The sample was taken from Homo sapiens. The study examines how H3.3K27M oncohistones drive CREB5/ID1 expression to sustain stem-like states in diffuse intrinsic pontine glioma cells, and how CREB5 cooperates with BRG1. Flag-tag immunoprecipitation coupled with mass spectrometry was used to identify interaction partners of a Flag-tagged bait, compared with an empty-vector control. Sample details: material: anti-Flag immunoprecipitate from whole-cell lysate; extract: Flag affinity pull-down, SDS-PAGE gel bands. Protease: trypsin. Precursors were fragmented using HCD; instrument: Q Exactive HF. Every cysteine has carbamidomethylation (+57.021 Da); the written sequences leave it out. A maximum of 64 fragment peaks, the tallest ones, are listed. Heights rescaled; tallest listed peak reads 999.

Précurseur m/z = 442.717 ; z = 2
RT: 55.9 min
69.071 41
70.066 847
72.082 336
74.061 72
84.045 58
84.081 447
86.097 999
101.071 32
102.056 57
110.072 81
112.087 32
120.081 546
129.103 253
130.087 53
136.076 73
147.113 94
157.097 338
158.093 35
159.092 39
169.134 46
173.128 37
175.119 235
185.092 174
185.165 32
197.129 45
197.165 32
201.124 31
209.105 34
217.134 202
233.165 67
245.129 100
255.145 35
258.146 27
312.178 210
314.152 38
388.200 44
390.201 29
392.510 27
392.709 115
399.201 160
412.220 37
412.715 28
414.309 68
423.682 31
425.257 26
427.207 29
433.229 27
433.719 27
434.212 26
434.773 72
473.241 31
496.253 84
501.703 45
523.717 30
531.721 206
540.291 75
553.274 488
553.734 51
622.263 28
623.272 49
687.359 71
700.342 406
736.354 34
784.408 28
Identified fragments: 70.066 = immonium P; 112.087 = immonium R-NH3; 120.081 = immonium F; 157.097 = a2; 158.093 = y1-NH3; 175.119 = y1; 185.092 = b2; 217.134 = int PF-CO; 245.129 = int PF; 314.152 = b3-H2O; 399.201 = y7^2+; 496.253 = y4; 553.274 = y5; 700.342 = y6
First choice: SPFGSSFR
Confidence: 99%
Next best: none
Formula: C40H57N11O12 | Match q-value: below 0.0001 | Species: Homo sapiens | Precursor neutral mass: 883.419 Da